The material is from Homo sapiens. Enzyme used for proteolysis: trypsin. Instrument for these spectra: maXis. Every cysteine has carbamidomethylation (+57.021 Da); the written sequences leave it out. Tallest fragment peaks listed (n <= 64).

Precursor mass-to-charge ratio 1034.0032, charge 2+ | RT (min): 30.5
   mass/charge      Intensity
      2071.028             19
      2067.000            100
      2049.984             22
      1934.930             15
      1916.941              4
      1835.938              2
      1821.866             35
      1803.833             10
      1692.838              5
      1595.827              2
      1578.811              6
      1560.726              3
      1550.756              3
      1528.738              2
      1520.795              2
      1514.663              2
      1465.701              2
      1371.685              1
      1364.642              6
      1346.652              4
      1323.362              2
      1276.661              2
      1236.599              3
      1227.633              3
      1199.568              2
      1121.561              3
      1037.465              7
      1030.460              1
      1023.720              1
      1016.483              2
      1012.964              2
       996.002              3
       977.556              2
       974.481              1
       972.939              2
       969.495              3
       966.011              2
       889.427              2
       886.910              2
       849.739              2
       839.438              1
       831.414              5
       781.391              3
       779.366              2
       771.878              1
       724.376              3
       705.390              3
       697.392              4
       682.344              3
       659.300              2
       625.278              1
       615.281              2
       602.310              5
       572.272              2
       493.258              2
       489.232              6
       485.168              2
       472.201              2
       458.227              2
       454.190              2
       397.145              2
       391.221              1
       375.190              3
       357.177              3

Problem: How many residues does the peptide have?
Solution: The peptide has 18 residues.

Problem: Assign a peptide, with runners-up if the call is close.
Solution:
1. EENVGLHQTLDQTLNELN (secure, 99%)

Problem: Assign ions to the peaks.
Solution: y3 +ELN at 375.19, y4 +N at 489.23, y5 +L at 602.31, y7 +QT at 831.41, y14 at 1595.83, y17++ +ENV at 969.50, b4 at 472.20, b7 +GLH at 779.37, b10 +QTL at 1121.56, b11 +D at 1236.60, b12 +Q at 1364.64, b13 +T at 1465.70, b15 +LN at 1692.84, b16 +E at 1821.87, b17 +L at 1934.93, y3-H2O at 357.18, y13-H2O at 1520.80, y15-NH3++ at 839.44, b4-H2O at 454.19, b6-NH3 at 625.28, b8-H2O at 889.43, b12-H2O at 1346.65, b14-NH3++ at 781.39, b16-H2O at 1803.83, b17-H2O at 1916.94, precursor at 2067.00, int QTLD at 458.23

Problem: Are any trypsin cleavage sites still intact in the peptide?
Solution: No site was missed.

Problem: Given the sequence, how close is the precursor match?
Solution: Against the calculated m/z of 1034.0031, the error is +0.1 ppm.

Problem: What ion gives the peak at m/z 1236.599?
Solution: m/z 1236.599 is identified as b11, representing the first 11 residues (EENVGLHQTLD), charge 1+.

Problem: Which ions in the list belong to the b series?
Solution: b4, b7, b10, b11, b12, b13, b15, b16 and b17.